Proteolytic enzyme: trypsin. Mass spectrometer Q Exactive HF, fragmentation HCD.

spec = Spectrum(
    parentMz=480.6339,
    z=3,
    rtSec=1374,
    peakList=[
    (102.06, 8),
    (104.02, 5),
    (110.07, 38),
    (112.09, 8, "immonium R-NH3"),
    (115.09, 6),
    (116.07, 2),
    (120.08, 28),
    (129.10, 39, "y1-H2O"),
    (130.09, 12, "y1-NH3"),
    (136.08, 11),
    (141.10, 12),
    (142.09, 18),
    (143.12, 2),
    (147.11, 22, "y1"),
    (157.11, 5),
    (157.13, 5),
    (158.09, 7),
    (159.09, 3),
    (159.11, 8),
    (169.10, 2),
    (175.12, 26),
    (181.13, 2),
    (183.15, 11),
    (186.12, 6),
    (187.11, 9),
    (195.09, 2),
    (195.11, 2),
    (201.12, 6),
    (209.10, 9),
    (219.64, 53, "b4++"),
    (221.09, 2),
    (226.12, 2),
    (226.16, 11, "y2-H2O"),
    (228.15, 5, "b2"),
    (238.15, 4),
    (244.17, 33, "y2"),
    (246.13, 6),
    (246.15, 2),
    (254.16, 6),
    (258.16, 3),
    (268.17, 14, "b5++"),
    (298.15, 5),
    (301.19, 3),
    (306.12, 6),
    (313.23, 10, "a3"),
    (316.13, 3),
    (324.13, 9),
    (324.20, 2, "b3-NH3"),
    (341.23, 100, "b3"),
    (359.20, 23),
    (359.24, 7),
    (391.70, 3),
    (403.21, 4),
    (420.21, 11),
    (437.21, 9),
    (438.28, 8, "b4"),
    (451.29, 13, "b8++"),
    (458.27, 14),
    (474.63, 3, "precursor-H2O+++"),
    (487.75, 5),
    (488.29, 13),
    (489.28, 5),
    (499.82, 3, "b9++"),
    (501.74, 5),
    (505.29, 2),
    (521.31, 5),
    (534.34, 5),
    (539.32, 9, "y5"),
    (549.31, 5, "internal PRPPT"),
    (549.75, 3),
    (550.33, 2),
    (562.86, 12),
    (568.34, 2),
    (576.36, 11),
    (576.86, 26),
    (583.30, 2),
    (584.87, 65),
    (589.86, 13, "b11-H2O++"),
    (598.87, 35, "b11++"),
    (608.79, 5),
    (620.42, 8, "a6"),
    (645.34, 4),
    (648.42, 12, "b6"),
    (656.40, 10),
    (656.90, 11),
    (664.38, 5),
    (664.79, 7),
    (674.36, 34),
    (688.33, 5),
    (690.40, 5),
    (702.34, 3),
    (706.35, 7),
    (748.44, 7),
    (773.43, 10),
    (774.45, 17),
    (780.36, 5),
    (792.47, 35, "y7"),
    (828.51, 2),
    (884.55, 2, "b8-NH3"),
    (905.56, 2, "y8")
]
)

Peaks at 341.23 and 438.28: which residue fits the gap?
Gap: 97.05 | Match: proline (P) | Residue mass: 97.05

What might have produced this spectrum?
RALPPLPRPPTPK
Estimated confidence: confident, 99%